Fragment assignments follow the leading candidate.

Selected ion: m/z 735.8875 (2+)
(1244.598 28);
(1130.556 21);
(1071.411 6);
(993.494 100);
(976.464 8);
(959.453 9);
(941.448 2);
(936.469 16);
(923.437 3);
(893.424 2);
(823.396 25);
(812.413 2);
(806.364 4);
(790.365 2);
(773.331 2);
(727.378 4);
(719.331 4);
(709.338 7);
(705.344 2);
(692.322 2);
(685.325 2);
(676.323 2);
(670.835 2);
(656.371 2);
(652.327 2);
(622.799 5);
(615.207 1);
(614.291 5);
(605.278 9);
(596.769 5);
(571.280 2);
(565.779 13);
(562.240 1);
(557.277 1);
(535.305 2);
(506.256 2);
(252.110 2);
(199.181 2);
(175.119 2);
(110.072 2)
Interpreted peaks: 110.072 Imm-H, 175.119 y1, 199.181 a2, 252.110 internal NH, 535.305 b5, 557.277 y9-17^2+, 565.779 y9^2+, 614.291 y10-17^2+, 622.799 y10^2+, 670.835 y11-17^2+, 692.322 y5-17, 709.338 y5, 727.378 prec-17^2+, 806.364 y6-17, 823.396 y6, 936.469 y7, 976.464 y8-17, 993.494 y8, 1130.556 y9, 1244.598 y10
Match: IINHGINC[+57.0215]FINR
P(correct): 0.99
Modified residues: carbamidomethylation on C8; Molecular formula: C64H103N21O17S; Bond coverage: 7 of 11; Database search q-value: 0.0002; From protein: CCT-beta (PPAR00522_LOCUS9450, A0A7S0UYV1); Position in protein: 282-293; Measured neutral mass: 1469.760 Da

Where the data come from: The specimen is from Polytomella sp. SAG 198.80. Conditions of this sample: strain: SAG 198.80; material: cells; medium: HAP medium with acetate (1 gC/L); time: exponential growth phase. Protease for the digest: trypsin. Spectrometer: Q Exactive HF.